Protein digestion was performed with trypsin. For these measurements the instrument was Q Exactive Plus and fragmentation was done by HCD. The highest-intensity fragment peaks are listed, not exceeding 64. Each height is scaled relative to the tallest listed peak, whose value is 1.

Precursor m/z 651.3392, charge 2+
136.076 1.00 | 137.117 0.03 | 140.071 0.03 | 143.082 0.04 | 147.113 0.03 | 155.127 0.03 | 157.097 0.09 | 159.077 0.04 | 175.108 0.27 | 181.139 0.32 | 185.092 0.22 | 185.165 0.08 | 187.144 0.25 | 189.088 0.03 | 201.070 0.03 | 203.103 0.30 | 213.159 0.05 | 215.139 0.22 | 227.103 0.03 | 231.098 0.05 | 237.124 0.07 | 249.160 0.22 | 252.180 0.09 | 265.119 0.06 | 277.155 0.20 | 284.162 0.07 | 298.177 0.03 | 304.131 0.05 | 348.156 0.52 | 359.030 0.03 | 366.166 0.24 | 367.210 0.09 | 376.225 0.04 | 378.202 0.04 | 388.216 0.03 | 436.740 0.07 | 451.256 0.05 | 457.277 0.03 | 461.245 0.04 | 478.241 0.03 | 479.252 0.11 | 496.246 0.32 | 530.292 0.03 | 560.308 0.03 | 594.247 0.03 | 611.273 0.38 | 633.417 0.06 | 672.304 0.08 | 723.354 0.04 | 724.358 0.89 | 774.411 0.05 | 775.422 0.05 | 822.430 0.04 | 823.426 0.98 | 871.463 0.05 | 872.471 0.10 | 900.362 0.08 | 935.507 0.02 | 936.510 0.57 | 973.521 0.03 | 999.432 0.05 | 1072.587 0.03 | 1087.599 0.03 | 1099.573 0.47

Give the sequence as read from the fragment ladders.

The precursor appears at m/z 651.3392 with charge 2+; its neutral mass is 1300.664 Da.

From a start of water plus a proton (19.018), the y ions read from the C-terminal end:
y1 181.139: +162.121 = R(+6.02)
y? 496.246: +315.107 = perhaps E + W (order unknown)
y? 611.273: +115.027 = D
y? 724.358: +113.085 = L/I
y? 823.426: +99.068 = V
y? 936.510: +113.084 = L/I
y? 1099.573: +163.063 = Y
From the last y ion to the intact peptide (MH+): 202.10 = perhaps T + T

In the b series, reading runs from the N-terminus and begins at a proton (1.007):
b2 203.103: +202.096 = perhaps A + M, or C + V, or T + T (order unknown)
b3 366.166: +163.063 = Y
b4 479.252: +113.086 = L/I

The steps fix <202.096>YLVLD<315.107>R[Label:13C(6)], where a mass stands for residues that they leave open. Read L as L or I.

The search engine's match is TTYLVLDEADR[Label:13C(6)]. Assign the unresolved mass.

Gap 202.096 -> TT (202.095)
Gap 315.107 -> EAD (315.107)
Whole peptide: calculated 1300.661 Da, measured 1300.664.

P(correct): 99%
Peak annotations:
181.139	y1+
496.246	y4+
611.273	y5+
724.358	y6+
823.426	y7+
936.510	y8+
1099.573	y9+
203.103	b2+
366.166	b3+
479.252	b4+
594.247	y5-NH3+
185.092	b2-H2O+
348.156	b3-H2O+
461.245	b4-H2O+
560.308	b5-H2O+
175.108	a2+
451.256	a4+
185.165	internal LV-CO
213.159	internal LV
237.124	internal TY-CO
249.160	internal YL-CO
265.119	internal TY
277.155	internal YL
376.225	internal YLV
378.202	internal TYL
136.076	imm. Y